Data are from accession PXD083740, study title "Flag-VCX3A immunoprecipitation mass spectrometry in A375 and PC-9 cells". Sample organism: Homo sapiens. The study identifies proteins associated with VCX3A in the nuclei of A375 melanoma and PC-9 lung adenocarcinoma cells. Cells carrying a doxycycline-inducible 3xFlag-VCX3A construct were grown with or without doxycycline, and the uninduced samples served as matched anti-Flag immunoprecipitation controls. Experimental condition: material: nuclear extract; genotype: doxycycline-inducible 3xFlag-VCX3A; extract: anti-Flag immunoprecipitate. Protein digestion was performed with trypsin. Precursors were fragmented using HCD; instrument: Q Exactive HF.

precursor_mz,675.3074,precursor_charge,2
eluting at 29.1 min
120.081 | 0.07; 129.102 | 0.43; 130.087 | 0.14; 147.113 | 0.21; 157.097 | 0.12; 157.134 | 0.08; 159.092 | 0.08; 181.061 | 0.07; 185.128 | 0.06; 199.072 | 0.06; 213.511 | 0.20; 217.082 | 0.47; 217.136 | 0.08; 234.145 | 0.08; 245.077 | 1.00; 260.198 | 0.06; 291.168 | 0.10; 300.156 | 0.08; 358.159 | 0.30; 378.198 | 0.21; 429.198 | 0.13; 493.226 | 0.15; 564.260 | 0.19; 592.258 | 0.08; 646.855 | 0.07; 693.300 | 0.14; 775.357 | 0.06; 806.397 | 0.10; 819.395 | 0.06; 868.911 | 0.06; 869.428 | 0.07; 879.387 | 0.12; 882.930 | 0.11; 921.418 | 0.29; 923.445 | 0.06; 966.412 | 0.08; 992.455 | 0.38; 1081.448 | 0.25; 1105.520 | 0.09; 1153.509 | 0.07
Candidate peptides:
* DELEDPEFDIK (90%)
Formula: C59H88N12O24
Monoisotopic mass: 1348.6034 Da
Intensity explained: 49%
Cleavages seen: 4 of 10
Protein match: Cilia- and flagella-associated protein 74 (CFAP74, Q9C0B2)
Residues: 25-35
Order taken from the database: D1-E2, E4-D9
Peaks accounted for:
120.081 | 0.07 (immonium F); 129.102 | 0.43 (y1-H2O); 130.087 | 0.14 (y1-NH3); 147.113 | 0.21 (y1); 157.097 | 0.12 (unassigned); 157.134 | 0.08 (unassigned); 159.092 | 0.08 (unassigned); 181.061 | 0.07 (unassigned); 185.128 | 0.06 (unassigned); 199.072 | 0.06 (unassigned); 213.511 | 0.20 (unassigned); 217.082 | 0.47 (a2); 217.136 | 0.08 (unassigned); 234.145 | 0.08 (unassigned); 245.077 | 1.00 (b2); 260.198 | 0.06 (y2); 291.168 | 0.10 (unassigned); 300.156 | 0.08 (unassigned); 358.159 | 0.30 (b3); 378.198 | 0.21 (unassigned); 429.198 | 0.13 (unassigned); 493.226 | 0.15 (unassigned); 564.260 | 0.19 (unassigned); 592.258 | 0.08 (unassigned); 646.855 | 0.07 (unassigned); 693.300 | 0.14 (unassigned); 775.357 | 0.06 (unassigned); 806.397 | 0.10 (unassigned); 819.395 | 0.06 (unassigned); 868.911 | 0.06 (unassigned); 869.428 | 0.07 (unassigned); 879.387 | 0.12 (unassigned); 882.930 | 0.11 (unassigned); 921.418 | 0.29 (unassigned); 923.445 | 0.06 (unassigned); 966.412 | 0.08 (unassigned); 992.455 | 0.38 (y8); 1081.448 | 0.25 (unassigned); 1105.520 | 0.09 (y9); 1153.509 | 0.07 (unassigned)